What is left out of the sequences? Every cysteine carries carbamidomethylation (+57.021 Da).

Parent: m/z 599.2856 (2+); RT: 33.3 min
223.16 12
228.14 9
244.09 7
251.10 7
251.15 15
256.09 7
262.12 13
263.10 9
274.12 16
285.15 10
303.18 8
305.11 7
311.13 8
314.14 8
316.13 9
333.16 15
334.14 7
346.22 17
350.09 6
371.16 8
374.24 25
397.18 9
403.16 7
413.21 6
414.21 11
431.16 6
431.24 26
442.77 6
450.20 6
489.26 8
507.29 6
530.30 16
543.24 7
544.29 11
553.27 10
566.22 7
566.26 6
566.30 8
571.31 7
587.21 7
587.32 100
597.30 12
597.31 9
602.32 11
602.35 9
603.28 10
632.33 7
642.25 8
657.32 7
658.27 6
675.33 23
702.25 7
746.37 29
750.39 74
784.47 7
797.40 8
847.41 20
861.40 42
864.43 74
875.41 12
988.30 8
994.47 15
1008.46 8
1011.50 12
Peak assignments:
ion	m/z
y2	303.18
y3	431.24
y4	530.30
y5	587.32
y6	750.39
y7	864.43
y8	1011.50
b3	334.14
y3-NH3	414.21
y7-NH3	847.41
y8-NH3	994.47
b3-H2O	316.13
b4-NH3	431.16
internal-FN	262.12
internal-AFN	333.16
Leading candidate: DAFNYGVQQR 0.99
Modifications: none
Molecular formula: C52H76N16O17
Precursor mass error: -0.7 ppm
Explained intensity: 45%
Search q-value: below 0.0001
Observed mass: 1196.557 Da
Stretches of unproven order: D1-A2, Q9-R10

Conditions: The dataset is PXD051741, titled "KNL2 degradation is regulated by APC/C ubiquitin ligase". Sample organism: Arabidopsis thaliana. Sample conditions: extract: IgG bead affinity purification, in-gel tryptic digest. The peptides result from digestion with trypsin. Instrument = maXis.